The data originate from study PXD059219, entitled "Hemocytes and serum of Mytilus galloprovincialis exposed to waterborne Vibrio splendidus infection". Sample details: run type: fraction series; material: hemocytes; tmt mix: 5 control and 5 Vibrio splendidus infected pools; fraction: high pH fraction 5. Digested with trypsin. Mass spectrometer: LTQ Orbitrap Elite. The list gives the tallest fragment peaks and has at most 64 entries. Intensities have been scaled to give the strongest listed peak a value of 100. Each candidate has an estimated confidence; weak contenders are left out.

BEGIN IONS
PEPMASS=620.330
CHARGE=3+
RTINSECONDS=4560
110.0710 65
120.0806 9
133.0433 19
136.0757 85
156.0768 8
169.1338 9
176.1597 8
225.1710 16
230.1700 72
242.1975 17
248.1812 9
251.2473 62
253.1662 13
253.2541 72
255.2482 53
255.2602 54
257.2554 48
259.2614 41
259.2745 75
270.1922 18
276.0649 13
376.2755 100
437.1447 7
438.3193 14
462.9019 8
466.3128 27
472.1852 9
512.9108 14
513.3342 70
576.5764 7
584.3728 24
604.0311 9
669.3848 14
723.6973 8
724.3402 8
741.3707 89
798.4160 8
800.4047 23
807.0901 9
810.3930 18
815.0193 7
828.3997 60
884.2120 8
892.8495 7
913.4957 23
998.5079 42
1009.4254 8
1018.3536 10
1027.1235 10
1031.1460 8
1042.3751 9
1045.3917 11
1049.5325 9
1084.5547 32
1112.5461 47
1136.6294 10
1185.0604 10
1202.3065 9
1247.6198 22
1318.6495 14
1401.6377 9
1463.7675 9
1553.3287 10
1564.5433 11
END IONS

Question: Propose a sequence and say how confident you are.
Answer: RIPVC(cam)DSIGNYAHK(tmt) - secure, 99%

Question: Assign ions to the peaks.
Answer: 110.0710 H immonium; 133.0433 C(cam) immonium; 136.0757 Y immonium; 230.1700 cleaved tag; 242.1975 a2; 253.1662 b2-NH3; 270.1922 b2; 276.0649 internal-C(cam)D; 376.2755 y1; 438.3193 a4; 466.3128 b4; 472.1852 internal-PVC(cam)D; 513.3342 y2; 584.3728 y3; 724.3402 b6-NH3; 741.3707 b6; 800.4047 a7; 810.3930 b7-H2O; 828.3997 b7; 998.5079 b9; 1084.5547 a10; 1112.5461 b10

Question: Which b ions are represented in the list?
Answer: b2, b4, b6, b7, b9 and b10.

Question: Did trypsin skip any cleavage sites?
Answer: The missed-cleavage count is 1, with no cut after R1.

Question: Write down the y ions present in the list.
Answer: y1, y2 and y3.

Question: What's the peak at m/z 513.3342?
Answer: m/z 513.3342 is due to y2, that is, the last 2 residues (HK), charge 1+.